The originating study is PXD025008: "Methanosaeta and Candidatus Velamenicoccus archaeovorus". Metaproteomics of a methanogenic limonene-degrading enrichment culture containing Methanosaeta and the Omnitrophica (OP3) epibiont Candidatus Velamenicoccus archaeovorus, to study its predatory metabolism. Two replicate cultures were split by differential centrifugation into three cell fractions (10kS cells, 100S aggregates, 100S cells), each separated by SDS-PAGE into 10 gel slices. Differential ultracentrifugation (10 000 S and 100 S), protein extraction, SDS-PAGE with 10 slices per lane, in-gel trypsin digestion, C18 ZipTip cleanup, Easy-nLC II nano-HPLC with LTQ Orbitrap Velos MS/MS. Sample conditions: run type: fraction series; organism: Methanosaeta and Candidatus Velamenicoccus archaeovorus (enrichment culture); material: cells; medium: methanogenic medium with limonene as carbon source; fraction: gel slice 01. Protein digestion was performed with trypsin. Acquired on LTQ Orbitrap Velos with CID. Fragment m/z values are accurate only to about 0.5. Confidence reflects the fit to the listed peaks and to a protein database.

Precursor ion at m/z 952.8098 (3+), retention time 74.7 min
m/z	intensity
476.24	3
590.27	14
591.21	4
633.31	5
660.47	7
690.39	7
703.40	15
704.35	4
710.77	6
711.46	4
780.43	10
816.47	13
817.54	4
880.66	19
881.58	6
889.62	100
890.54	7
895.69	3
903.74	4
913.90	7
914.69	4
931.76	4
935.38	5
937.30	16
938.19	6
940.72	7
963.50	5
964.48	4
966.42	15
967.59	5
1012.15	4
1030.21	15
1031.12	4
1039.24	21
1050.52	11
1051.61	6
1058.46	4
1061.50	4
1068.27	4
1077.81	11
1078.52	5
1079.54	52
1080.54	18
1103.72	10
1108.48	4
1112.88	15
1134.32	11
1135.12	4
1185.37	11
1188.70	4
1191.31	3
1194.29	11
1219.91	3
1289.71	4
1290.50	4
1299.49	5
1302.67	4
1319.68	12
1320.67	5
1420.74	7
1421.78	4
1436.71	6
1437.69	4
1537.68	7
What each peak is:
- 476.24: y4
- 590.27: y5 +N
- 703.40: y6 +I
- 816.47: y7 +I
- 963.50: y8 +F
- 1050.52: y9 +S
- 1319.68: y12 +PTA
- 660.47: y12++
- 1420.74: y13 +T
- 889.62: y16++ +PLM[+15.9949]
- 1039.24: y19++ +GEL
- 1112.88: y20++ +F
- 1194.29: y21++ +Y
- 633.31: b5
- 780.43: b6 +F
- 966.42: b8 +GE
- 1079.54: b9 +L
- 1289.71: b11 +PL
- 1436.71: b12 +M[+15.9949]
- 1537.68: b13 +T
- 1077.81: b19++
- 1134.32: b20++ +I
- 1191.31: b21++ +N
- 1302.67: y12-NH3
- 880.66: y16-H2O++
- 1030.21: y19-H2O++
- 1103.72: y20-H2O++
- 1061.50: b9-H2O
- 591.21: y5 13C
- 704.35: y6 13C
- 817.54: y7 13C
- 964.48: y8 13C
- 967.59: b8 13C
- 1080.54: b9 13C
- 1320.67: y12 13C
- 1421.78: y13 13C
- 1437.69: b12 13C
Top candidate: IQEVYFGELPLM[+15.9949]TPTASFIINGDER (high)
Modifications: oxidation on M12; Monoisotopic mass: 2855.4051 Da; Precursor error: +0.8 ppm; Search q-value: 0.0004; Precursor neutral mass: 2855.408 Da; Order not fixed by the main ion series: I1-V4, G7-E8, P10-L11, P14-A16, G22-R25